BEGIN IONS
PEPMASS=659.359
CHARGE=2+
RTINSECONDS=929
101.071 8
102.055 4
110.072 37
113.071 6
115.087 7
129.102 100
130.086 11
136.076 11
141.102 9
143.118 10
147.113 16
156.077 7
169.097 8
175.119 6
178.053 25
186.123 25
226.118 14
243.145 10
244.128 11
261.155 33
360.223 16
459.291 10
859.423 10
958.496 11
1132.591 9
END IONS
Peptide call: GKGGSGSQTVVVNK (90%)
PTMs: none | Molecular formula: C54H96N18O20 | Explained intensity: 71% | Bonds covered: 6 of 13 | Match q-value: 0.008 | Neutral mass: 1316.703 Da
Ions assigned:
147.113	y1 +K
261.155	y2 +N
360.223	y3 +V
459.291	y4 +V
1132.591	y12
186.123	b2 +GK
243.145	b3 +G
859.423	b10
958.496	b11 +V
129.102	y1-H2O
130.086	y1-NH3
244.128	y2-NH3
169.097	b2-NH3
226.118	b3-NH3
101.071	Imm-Q

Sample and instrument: The biological source of the sample is Macrostomum lignano. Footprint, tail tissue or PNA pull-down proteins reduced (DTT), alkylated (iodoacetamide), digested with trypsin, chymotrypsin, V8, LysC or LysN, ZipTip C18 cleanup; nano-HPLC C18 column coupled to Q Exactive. The enzyme used for digestion was trypsin. Instrument: Q Exactive, HCD.